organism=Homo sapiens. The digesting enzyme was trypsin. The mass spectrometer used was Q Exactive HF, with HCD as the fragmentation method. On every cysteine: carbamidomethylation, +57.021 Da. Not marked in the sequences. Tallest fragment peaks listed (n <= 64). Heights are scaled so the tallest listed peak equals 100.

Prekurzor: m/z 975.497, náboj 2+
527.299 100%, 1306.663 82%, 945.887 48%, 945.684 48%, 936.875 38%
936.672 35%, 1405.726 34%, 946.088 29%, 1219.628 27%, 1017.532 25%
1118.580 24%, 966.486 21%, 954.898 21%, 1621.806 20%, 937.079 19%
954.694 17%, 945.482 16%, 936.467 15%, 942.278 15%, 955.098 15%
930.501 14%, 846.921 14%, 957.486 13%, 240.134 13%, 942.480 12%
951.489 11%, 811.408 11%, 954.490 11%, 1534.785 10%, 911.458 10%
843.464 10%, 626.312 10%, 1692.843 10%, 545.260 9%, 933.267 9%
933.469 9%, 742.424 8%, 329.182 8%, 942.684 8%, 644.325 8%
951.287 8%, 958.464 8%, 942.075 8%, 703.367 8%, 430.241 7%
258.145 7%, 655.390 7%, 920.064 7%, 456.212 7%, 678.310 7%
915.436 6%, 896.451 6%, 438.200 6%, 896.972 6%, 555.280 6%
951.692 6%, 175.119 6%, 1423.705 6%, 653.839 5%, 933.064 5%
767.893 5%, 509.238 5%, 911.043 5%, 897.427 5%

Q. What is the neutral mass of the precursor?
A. 1948.979 Da [(m/z − 1.00728) × 2].

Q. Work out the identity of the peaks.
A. 175.12 -> y1 | 430.24 -> y4 | 527.30 -> y5 | 655.39 -> y6 | 742.42 -> y7 | 843.46 -> y8 | 930.50 -> y9 | 1017.53 -> y10 | 1118.58 -> y11 | 1219.63 -> y12 | 1306.66 -> y13 | 653.84 -> y13^2+ | 1405.73 -> y14 | 703.37 -> y14^2+ | 1534.79 -> y15 | 767.89 -> y15^2+ | 1621.81 -> y16 | 811.41 -> y16^2+ | 1692.84 -> y17 | 846.92 -> y17^2+ | 896.45 -> y18^2+ | 258.15 -> b3 | 329.18 -> b4 | 545.26 -> b6 | 644.33 -> b7 | 1423.71 -> b15 | 240.13 -> b3-18 | 626.31 -> b7-18 | 915.44 -> b10-18 | 966.49 -> parent-18^2+

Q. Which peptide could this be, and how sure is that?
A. ASVASEVSTTSSTSKPPTGR
Chance of being right: 0.99
Other contenders: none in contention